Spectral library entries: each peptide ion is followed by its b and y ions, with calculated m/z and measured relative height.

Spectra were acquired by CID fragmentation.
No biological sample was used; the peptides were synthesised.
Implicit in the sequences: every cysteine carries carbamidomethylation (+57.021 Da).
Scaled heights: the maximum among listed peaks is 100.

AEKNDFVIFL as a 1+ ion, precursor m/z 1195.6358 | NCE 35
392.25, 1 <y3+>;
443.22, 4 <b4+>;
491.32, 1 <y4+>;
558.25, 8 <b5+>;
638.39, 1 <y5+>;
705.32, 11 <b6+>;
753.42, 1 <y6+>;
804.39, 41 <b7+>;
867.46, 1 <y7+>;
917.47, 100 <b8+>;
995.56, 11 <y8+>;
1064.54, 88 <b9+>

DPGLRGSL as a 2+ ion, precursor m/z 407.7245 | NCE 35
132.10, 8 <y1+>;
213.09, 22 <b2+>;
219.13, 3 <y2+>;
270.11, 20 <b3+>;
270.15, 20 <b5++>;
273.17, 1 <y5++>;
276.16, 6 <y3+>;
298.66, 1 <b6++>;
301.68, 17 <y6++>;
342.18, 20 <b7++>;
350.21, 100 <y7++>;
383.19, 18 <b4+>;
432.26, 49 <y4+>;
539.29, 11 <b5+>;
545.34, 21 <y5+>;
596.32, 4 <b6+>;
602.36, 88 <y6+>;
683.35, 19 <b7+>;
699.41, 1 <y7+>

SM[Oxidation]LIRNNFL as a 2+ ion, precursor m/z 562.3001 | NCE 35
235.07, 9 <b2+>;
279.17, 6 <y2+>;
309.18, 1 <b5++>;
332.18, 1 <y5++>;
348.16, 10 <b3+>;
366.20, 1 <b6++>;
388.72, 1 <y6++>;
393.21, 1 <y3+>;
423.22, 6 <b7++>;
445.27, 1 <y7++>;
461.24, 9 <b4+>;
496.75, 100 <b8++>;
507.26, 2 <y4+>;
518.78, 1 <y8++>;
617.34, 7 <b5+>;
663.36, 20 <y5+>;
731.39, 3 <b6+>;
776.44, 10 <y6+>;
845.43, 12 <b7+>;
889.53, 16 <y7+>;
992.50, 3 <b8+>;
1036.56, 1 <y8+>

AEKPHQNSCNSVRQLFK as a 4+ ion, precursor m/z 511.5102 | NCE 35
147.11, 3 <y1+>;
147.59, 3 <y2++>;
165.09, 1 <b3++>;
188.44, 1 <b5+++>;
201.09, 21 <b2+>;
204.14, 1 <y3++>;
213.62, 1 <b4++>;
231.12, 1 <b6+++>;
231.15, 1 <y5+++>;
268.17, 4 <y4++>;
269.14, 1 <b7+++>;
282.15, 7 <b5++>;
293.18, 2 <y7+++>;
294.18, 11 <y2+>;
298.15, 1 <b8+++>;
329.18, 2 <b3+>;
331.19, 1 <y8+++>;
346.18, 20 <b6++>;
346.22, 20 <y5++>;
351.49, 1 <b9+++>;
384.54, 2 <y9+++>;
389.51, 3 <b10+++>;
395.75, 5 <y6++>;
403.20, 10 <b7++>;
407.27, 2 <y3+>;
413.55, 4 <y10+++>;
418.52, 4 <b11+++>;
426.23, 2 <b4+>;
439.27, 6 <y7++>;
446.72, 4 <b8++>;
451.54, 3 <b12+++>;
451.56, 3 <y11+++>;
494.25, 50 <y12+++>;
496.29, 10 <y8++>;
526.73, 3 <b9++>;
535.32, 5 <y4+>;
546.26, 57 <b14+++>;
563.29, 48 <b5+>;
572.29, 76 <y14+++>;
576.30, 20 <y9++>;
583.75, 20 <b10++>;
583.95, 20 <b15+++>;
619.82, 48 <y10++>;
627.27, 16 <b11++>;
632.98, 17 <b16+++>;
676.80, 100 <b12++>;
676.84, 100 <y11++>;
691.35, 5 <b6+>;
691.42, 5 <y5+>;
740.87, 53 <y12++>;
754.85, 2 <b13++>;
790.49, 1 <y6+>;
805.40, 2 <b7+>;
809.40, 37 <y13++>;
818.88, 28 <b14++>;
857.93, 29 <y14++>;
875.43, 44 <b15++>;
877.53, 4 <y7+>;
892.43, 1 <b8+>;
948.96, 1 <b16++>;
991.57, 1 <y8+>;
1052.46, 1 <b9+>;
1151.60, 1 <y9+>;
1166.50, 1 <b10+>;
1238.63, 1 <y10+>;
1352.60, 1 <b12+>;
1352.67, 1 <y11+>;
1480.73, 1 <y12+>

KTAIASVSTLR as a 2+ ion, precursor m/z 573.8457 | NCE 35
175.12, 3 <y1+>;
230.15, 7 <b2+>;
243.16, 1 <b5++>;
288.18, 2 <y5++>;
288.20, 2 <y2+>;
301.19, 3 <b3+>;
336.21, 1 <b7++>;
367.21, 1 <y7++>;
389.25, 5 <y3+>;
414.27, 13 <b4+>;
423.76, 1 <y8++>;
430.25, 1 <b9++>;
459.27, 1 <y9++>;
476.28, 20 <y4+>;
485.31, 13 <b5+>;
662.38, 52 <y6+>;
671.41, 9 <b7+>;
733.42, 100 <y7+>;
758.44, 3 <b8+>;
846.50, 30 <y8+>;
859.49, 2 <b9+>;
917.54, 70 <y9+>;
972.57, 5 <b10+>;
1018.59, 94 <y10+>

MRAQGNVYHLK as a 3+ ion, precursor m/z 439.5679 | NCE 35
147.11, 4 <y1+>;
180.10, 1 <b3++>;
199.13, 2 <y3++>;
244.13, 2 <b4++>;
260.20, 11 <y2+>;
272.64, 2 <b5++>;
280.66, 13 <y4++>;
288.15, 6 <b2+>;
329.66, 30 <b6++>;
330.20, 30 <y5++>;
359.19, 3 <b3+>;
379.19, 32 <b7++>;
387.22, 6 <y6++>;
397.26, 22 <y3+>;
415.73, 13 <y7++>;
460.72, 1 <b8++>;
479.76, 1 <y8++>;
487.24, 13 <b4+>;
515.28, 6 <y9++>;
529.25, 18 <b9++>;
544.27, 18 <b5+>;
560.32, 100 <y4+>;
585.80, 13 <b10++>;
593.33, 16 <y10++>;
658.31, 33 <b6+>;
659.39, 41 <y5+>;
757.38, 9 <b7+>;
773.43, 3 <y6+>;
830.45, 3 <y7+>;
920.44, 2 <b8+>;
958.51, 1 <y8+>;
1057.50, 1 <b9+>